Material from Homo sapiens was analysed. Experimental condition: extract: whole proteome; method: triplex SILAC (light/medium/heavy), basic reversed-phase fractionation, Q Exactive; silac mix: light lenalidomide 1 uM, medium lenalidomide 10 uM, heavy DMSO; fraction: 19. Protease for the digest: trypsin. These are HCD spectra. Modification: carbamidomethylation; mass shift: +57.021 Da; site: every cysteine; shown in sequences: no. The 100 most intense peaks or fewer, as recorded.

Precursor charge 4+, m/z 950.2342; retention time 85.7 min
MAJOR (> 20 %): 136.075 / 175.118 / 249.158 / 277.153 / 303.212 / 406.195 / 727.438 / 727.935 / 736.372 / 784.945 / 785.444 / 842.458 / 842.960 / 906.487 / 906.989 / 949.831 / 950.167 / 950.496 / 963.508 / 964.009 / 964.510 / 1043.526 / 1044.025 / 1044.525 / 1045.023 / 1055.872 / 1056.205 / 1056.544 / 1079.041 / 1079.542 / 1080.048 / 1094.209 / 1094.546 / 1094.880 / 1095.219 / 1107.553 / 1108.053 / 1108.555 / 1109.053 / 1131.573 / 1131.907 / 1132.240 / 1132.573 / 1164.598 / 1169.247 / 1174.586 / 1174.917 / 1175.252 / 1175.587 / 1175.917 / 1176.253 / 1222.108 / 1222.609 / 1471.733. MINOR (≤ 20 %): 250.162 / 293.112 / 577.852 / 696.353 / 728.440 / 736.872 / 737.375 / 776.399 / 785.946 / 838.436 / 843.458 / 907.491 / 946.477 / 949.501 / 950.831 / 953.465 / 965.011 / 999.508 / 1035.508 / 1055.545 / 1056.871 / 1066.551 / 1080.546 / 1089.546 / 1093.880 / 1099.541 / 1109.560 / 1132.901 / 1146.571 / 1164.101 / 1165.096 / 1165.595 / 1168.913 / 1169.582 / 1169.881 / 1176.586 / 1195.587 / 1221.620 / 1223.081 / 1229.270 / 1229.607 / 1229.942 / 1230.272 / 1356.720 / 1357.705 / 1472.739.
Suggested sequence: LYELDGLREGPIDLGACNQDDWISAVRPVIEKR
Est. probability: 99%
Theoretical neutral mass: 3796.9207 Da | Mass error: -3.4 ppm | Intensity explained: 79% | Source protein: Ubiquitin carboxyl-terminal hydrolase isozyme L5 (UCHL5, Q9Y5K5) | Organism: Homo sapiens | Residues whose order the peaks leave open: L1-Y2, G6-E9, P11-I12, W22-I23, S24-E31
Marked peaks: {"136.075": "imm Y", "175.118": "y1+", "249.158": "a2+", "250.162": "a2+ M+1", "277.153": "b2+", "293.112": "YE internal", "303.212": "y2+", "406.195": "b3+", "577.852": "y10++", "727.438": "y12++", "727.935": "y12++ M+1", "728.440": "y12++ M+2", "736.372": "b13++", "736.872": "b13++ M+1", "737.375": "b13++ M+2", "776.399": "y20+++", "784.945": "y13++", "785.444": "y13++ M+1", "785.946": "y13++ M+2", "842.458": "y14++", "842.960": "y14++ M+1", "843.458": "y14++ M+2", "906.487": "y15++", "906.989": "y15++ M+1", "907.491": "y15++ M+2", "963.508": "y16++", "964.009": "y16++ M+1", "964.510": "y16++ M+2", "965.011": "y16++ M+3", "1043.526": "y17++", "1044.025": "y17++ M+1", "1044.525": "y17++ M+2", "1045.023": "y17++ M+3", "1055.545": "y28+++", "1055.872": "y28+++ M+1", "1056.205": "y28+++ M+2", "1056.544": "y28+++ M+3", "1079.041": "y18++", "1079.542": "y18++ M+1", "1080.048": "y18++ M+2", "1080.546": "y18++ M+3", "1089.546": "b9+", "1093.880": "y29+++", "1094.209": "y29+++ M+1", "1094.546": "y29+++ M+2", "1094.880": "y29+++ M+3", "1107.553": "y19++", "1108.053": "y19++ M+1", "1108.555": "y19++ M+2", "1109.053": "y19++ M+3", "1131.573": "y30+++", "1131.907": "y30+++ M+1", "1132.240": "y30+++ M+2", "1132.573": "y30+++ M+3", "1146.571": "b10+", "1164.101": "y20++", "1164.598": "y20++ M+1", "1165.096": "y20++ M+2", "1165.595": "y20++ M+3", "1174.586": "y31+++", "1174.917": "y31+++ M+1", "1175.252": "y31+++ M+2", "1175.587": "y31+++ M+3", "1221.620": "y21++", "1356.720": "b12+", "1471.733": "b13+", "1472.739": "b13+ M+1"}